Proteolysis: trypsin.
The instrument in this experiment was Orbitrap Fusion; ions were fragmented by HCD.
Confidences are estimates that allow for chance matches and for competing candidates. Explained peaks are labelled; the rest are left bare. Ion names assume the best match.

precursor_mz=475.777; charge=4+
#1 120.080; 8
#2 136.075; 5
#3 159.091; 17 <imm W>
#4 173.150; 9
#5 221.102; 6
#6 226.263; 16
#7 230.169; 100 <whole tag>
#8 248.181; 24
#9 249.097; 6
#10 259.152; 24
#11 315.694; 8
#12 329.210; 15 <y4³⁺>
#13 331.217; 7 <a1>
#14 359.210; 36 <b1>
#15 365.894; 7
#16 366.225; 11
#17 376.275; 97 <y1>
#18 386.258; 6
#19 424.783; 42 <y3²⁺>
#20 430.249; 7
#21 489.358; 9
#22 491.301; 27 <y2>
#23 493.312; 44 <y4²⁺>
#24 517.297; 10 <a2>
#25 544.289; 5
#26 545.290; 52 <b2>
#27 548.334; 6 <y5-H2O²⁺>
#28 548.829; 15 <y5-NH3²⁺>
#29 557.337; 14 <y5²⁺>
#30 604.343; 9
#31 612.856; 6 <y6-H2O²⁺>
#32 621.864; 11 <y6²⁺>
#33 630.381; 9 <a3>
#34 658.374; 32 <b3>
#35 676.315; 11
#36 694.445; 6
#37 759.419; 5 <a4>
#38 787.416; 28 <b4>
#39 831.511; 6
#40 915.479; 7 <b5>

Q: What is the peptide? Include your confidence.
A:
* (+229.16)-EWLEQHK(+229.16)DK(+229.16): confident

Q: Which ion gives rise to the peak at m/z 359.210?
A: mz=359.210; ion=b1; description=the first residue (E), charge 1+

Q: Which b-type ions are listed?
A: b1, b2, b3, b4 and b5.

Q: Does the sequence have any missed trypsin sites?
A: Total missed: 1 (after K7).

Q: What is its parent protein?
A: ADP-ribose glycohydrolase MACROD1 (MACROD1, Q9BQ69), residues 289 to 297.